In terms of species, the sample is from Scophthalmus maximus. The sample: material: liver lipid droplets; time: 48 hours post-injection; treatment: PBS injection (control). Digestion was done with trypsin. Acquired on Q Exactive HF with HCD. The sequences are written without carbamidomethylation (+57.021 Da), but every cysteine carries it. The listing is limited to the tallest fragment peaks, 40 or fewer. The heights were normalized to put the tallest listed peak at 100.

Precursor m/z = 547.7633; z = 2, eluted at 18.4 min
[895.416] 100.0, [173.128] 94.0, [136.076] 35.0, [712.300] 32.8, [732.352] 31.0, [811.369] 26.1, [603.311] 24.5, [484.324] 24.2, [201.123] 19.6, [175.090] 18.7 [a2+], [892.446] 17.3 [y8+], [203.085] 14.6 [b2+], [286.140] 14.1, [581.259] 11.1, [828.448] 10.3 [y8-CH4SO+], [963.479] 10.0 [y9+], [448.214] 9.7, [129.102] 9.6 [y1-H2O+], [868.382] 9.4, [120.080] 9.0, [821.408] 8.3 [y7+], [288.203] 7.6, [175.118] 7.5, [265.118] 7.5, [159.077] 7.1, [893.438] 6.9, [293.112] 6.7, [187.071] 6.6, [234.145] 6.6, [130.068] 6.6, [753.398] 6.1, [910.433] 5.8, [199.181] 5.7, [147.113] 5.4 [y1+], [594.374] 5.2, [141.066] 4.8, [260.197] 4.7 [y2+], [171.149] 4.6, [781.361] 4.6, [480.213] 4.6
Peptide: MAADM(ox)AVELK 90%
Mods: oxidation on M5; Formula: C45H79N11O16S2; Monoisotopic mass: 1093.5148 Da; Mass error: -2.5 ppm; Bonds covered: 5 of 9; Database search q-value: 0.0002; Measured neutral mass: 1093.512 Da; Order not shown by the fragments: D4-E8